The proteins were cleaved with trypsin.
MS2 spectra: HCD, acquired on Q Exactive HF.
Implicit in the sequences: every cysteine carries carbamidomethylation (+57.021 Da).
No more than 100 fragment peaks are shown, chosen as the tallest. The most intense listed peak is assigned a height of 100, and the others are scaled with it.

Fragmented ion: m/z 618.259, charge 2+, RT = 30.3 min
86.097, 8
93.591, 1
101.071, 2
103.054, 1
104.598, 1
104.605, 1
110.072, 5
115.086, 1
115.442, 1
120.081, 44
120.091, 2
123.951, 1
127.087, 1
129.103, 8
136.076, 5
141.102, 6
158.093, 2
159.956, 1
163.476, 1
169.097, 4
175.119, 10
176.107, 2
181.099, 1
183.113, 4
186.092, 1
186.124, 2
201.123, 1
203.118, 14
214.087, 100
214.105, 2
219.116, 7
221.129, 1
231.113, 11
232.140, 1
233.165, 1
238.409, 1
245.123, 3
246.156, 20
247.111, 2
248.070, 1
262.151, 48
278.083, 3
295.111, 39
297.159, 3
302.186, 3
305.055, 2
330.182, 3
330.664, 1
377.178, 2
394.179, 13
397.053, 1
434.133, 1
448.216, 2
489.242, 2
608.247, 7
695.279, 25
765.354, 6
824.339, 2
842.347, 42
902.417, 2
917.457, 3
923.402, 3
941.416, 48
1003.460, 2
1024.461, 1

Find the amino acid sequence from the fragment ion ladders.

Taking the precursor at m/z 618.259 with its charge of 2+, we get a neutral mass of 1234.503 Da.

The y ladder begins at 19.018 (water plus a proton) and is read from the C-terminus:
y1 175.119: +156.101 = R
y2 262.151: +87.032 = S
y3 377.178: +115.027 = D
y4 448.216: +71.038 = A
y5 608.247: +160.031 = C(+57.02)
y6 695.279: +87.032 = S
y7 842.347: +147.068 = F
y8 941.416: +99.069 = V
Last y -> MH+ (whole peptide): 294.09 = a gap (could be F + M(+15.99), or M + Y, in either order)

b-ion series, N-terminus onward, starting at 1.007 (a proton):
b2 295.111: +294.104 = a gap (could be F + M(+15.99), or M + Y, in either order)
b3 394.179: +99.068 = V

What the steps support is (294.104 Da)VFSCADSR; they leave the rest open.

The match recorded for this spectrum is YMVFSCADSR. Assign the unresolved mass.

- YM: calculated 294.104, observed 294.104
Total: 1234.511 Da calculated, 1234.503 Da from the precursor.

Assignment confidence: probable
Matched peaks: y(1) = 175.119, y(2) = 262.151, y(3) = 377.178, y(4) = 448.216, y(5) = 608.247, y(6) = 695.279, y(7) = 842.347, y(8) = 941.416, b(2) = 295.111, b(3) = 394.179, y(1)-NH3 = 158.093, y(2)-NH3 = 245.123, y(7)-H2O = 824.339, y(8)-H2O = 923.402, internal SC = 248.070, internal SCAD = 434.133, Imm-F = 120.081, Imm-Y = 136.076